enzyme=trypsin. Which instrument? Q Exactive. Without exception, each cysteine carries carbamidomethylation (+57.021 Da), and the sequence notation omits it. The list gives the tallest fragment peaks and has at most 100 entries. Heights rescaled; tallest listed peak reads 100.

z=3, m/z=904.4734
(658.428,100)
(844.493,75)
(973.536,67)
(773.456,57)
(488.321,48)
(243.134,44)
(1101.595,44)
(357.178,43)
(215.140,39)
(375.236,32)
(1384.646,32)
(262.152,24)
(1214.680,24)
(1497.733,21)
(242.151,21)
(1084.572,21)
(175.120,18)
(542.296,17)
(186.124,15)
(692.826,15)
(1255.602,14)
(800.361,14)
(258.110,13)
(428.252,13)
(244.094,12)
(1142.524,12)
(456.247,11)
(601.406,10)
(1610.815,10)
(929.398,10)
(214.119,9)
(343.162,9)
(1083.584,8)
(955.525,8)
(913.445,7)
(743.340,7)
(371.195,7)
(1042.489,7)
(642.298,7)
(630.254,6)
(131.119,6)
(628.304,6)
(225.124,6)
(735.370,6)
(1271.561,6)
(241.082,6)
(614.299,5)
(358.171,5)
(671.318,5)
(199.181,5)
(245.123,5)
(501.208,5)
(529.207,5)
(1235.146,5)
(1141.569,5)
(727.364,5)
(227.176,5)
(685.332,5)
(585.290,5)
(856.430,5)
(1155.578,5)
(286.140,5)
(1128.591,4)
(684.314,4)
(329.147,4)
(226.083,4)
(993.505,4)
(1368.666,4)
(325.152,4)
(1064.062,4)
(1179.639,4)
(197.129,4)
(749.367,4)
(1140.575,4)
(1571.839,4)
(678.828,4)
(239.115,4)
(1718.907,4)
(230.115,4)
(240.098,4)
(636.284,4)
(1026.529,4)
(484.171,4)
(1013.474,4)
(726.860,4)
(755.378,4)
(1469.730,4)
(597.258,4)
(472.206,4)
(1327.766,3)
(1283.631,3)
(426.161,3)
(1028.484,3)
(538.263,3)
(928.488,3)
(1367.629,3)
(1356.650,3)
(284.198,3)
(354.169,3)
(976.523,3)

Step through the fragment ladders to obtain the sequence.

The precursor appears at m/z 904.4734 with charge 3+; its neutral mass is 2710.398 Da.

y series (read from the C-terminus; start 19.018, water plus a proton):
y1 175.120: +156.102 = R
y2 262.152: +87.032 = S
y3 375.236: +113.084 = L/I
y4 488.321: +113.085 = L/I
y5 601.406: +113.085 = L/I
y6 658.428: +57.022 = G
y7 773.456: +115.028 = D
y8 844.493: +71.037 = A
y9 973.536: +129.043 = E
y10 1101.595: +128.059 = Q
y11 1214.680: +113.085 = L/I
y12 1327.766: +113.086 = L/I
y14 1571.839: +244.073 = a gap that may be D + E, or M(+15.99) + P (this step gives no order)
y15 1718.907: +147.068 = F
MH+ minus the last y ion: 992.50 = a stretch of undetermined residues

b ladder (N-terminus first), start = proton (1.007):
b2 243.134: +242.127 = a gap that may be E + L/I, or K + N (this step gives no order)
b3 357.178: +114.044 = N
b4 456.247: +99.069 = V
b5 585.290: +129.043 = E
b 993.505: +408.215 = a stretch of undetermined residues
b 1140.575: +147.070 = F
b 1255.602: +115.027 = D
b 1384.646: +129.044 = E
b 1497.733: +113.087 = L/I
b 1610.815: +113.082 = L/I

These singly charged ions give only part of the sequence: [242.127 Da]NVE[408.215 Da]FDELLQEADGLLLSR. L is written for L/I.

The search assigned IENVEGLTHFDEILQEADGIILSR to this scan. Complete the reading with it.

Gap 242.127 -> IE (242.127)
Gap 408.215 -> GLTH (408.212)
The peptide's calculated mass is 2710.381 Da.

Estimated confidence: 99%
Identified fragments:
- y1, 175.120
- internal NV-CO, 186.124
- internal IL-CO, 199.181
- internal NV, 214.119
- a2, 215.140
- b2-H2O, 225.124
- internal EN-H2O, 226.083
- internal IL, 227.176
- internal QE-CO, 230.115
- internal TH, 239.115
- internal QE-H2O, 240.098
- internal LQ, 242.151
- b2, 243.134
- internal EN, 244.094
- y2-NH3, 245.123
- internal QE, 258.110
- y2, 262.152
- internal GII, 284.198
- internal VEG, 286.140
- internal ENV-H2O, 325.152
- internal QEA, 329.147
- internal ENV, 343.162
- b3, 357.178
- internal LQE, 371.195
- y3, 375.236
- a4, 428.252
- b4, 456.247
- internal ENVE, 472.206
- y4, 488.321
- internal THFD, 501.208
- internal HFDE, 529.207
- y10-H2O^2, 542.296
- b5, 585.290
- y5, 601.406
- b11^2, 628.304
- y6, 658.428
- b12-NH3^2, 684.314
- b12^2, 692.826
- b13^2, 749.367
- y7, 773.456
- y8, 844.493
- y16^2, 928.488
- y9-H2O, 955.525
- y9, 973.536
- b9, 993.505
- y19^2, 1064.062
- y10-H2O, 1083.584
- y10-NH3, 1084.572
- y10, 1101.595
- y20^2, 1128.591
- b10, 1140.575
- b10 13C, 1141.569
- y11, 1214.680
- y22^2, 1235.146
- b11, 1255.602
- y12, 1327.766
- a12, 1356.650
- b12-NH3, 1367.629
- b12, 1384.646
- a13, 1469.730
- b13, 1497.733
- y14, 1571.839
- b14, 1610.815
- y15, 1718.907